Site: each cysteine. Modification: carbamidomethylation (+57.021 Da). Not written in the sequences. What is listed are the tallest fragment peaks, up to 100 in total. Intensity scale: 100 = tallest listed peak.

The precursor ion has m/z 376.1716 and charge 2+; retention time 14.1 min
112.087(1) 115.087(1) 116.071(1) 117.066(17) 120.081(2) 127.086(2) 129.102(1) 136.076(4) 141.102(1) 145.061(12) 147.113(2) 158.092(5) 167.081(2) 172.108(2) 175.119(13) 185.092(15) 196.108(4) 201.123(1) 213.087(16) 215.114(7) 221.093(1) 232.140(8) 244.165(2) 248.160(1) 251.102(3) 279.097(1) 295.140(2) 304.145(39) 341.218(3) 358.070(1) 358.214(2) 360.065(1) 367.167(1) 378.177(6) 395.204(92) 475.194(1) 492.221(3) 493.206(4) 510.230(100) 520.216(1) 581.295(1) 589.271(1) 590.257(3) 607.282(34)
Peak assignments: 175.119 (y1) | 232.140 (y2) | 395.204 (y3) | 510.230 (y4) | 607.282 (y5) | 304.145 (y5^2+) | 145.061 (b2) | 158.092 (y1-NH3) | 215.114 (y2-NH3) | 378.177 (y3-NH3) | 492.221 (y4-H2O) | 493.206 (y4-NH3) | 589.271 (y5-H2O) | 590.257 (y5-NH3) | 295.140 (y5-H2O^2+) | 117.066 (a2) | 367.167 (precursor-H2O^2+) | 167.081 (int. SP-H2O) | 185.092 (int. SP) | 213.087 (int. PD) | 221.093 (int. YG) | 251.102 (int. DY-CO) | 279.097 (int. DY) | 112.087 (Imm-R-NH3) | 136.076 (Imm-Y)
ID: GSPDYGR
Conf.: 0.99
Error: -1.4 ppm
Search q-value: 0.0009
Observed mass: 750.329 Da
Residues whose order the peaks leave open: G1-S2

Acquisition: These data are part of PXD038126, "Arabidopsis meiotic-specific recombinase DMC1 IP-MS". The sample was prepared from Arabidopsis thaliana. The sample: treatment: anti-FLAG immunoprecipitation. Proteolysis: trypsin. How were the spectra acquired? On Orbitrap Fusion Lumos, using HCD.